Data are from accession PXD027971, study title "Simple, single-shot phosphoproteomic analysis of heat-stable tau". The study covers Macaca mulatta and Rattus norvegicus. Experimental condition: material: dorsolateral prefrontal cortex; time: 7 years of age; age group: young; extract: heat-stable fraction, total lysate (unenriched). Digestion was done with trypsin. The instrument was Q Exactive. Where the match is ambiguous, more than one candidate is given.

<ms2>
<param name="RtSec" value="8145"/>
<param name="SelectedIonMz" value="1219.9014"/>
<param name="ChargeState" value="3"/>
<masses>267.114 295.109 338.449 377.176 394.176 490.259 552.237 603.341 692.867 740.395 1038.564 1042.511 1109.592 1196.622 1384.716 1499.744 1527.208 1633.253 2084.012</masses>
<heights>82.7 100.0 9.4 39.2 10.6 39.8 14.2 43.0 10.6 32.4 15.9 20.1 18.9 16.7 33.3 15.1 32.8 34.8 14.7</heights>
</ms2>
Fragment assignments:
| m/z | ion |
|---|---|
| 377.176 | y3 +SDR |
| 490.259 | y4 +I |
| 603.341 | y5 +L |
| 740.395 | y6 +H |
| 1038.564 | y9 +GQI |
| 1109.592 | y10 +A |
| 1196.622 | y11 +S |
| 1384.716 | y13 +ST |
| 692.867 | y13²⁺ |
| 1499.744 | y14 +D |
| 2084.012 | y19 |
| 1042.511 | y19²⁺ |
| 1527.208 | y28²⁺ |
| 295.109 | b2 +YM |
| 394.176 | b3 +V |
| 267.114 | a2 |
| 552.237 | int. PNPNE |
Assignment: YMVPNPNENSLNSNPVC[Carbamidomethyl]DLDSTSAGQIHLISDR
Probability: 0.90
Other possibilities: -
Modifications: carbamidomethylation on C17 | Monoisotopic mass: 3656.6835 Da | Precursor mass error: -0.3 ppm | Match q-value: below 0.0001